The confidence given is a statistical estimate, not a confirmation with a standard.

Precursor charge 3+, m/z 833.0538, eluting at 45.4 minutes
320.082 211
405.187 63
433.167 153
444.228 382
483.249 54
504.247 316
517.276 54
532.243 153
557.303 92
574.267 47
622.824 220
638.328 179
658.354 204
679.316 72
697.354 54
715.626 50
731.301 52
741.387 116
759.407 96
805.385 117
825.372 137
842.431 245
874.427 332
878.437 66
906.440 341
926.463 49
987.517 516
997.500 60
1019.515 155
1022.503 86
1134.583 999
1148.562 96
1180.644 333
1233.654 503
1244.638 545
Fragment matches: y4+ 444.23, y5+ +L 557.30, y6+ +T 658.35, y7+ +M(+15.99) 805.39, y8+ +T 906.44, y9+ +L 1019.52, y11+ +PQ 1244.64, y11++ 622.82, b7+ 731.30, y7-CH4SO+ 741.39, y11-CH4SO+ 1180.64
Peptide call: GNEMAEVLM(+15.99)DFPQLTM(+15.99)TLPDGR
Certainty: leaning
Other contenders: GNEM(+15.99)AEVLMDFPQLTM(+15.99)TLPDGR - doubtful
The peaks do not settle the modification site.

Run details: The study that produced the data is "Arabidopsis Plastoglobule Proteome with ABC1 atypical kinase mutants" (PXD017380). Sample source (organism): Arabidopsis thaliana. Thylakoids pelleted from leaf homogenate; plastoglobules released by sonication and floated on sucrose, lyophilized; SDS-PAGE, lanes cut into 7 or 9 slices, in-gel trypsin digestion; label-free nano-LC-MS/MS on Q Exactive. The sample: strain: Col-0; time: 2.5 weeks growth; medium: soil, 16 hour photoperiod. The digest was prepared with trypsin. Instrument | Q Exactive.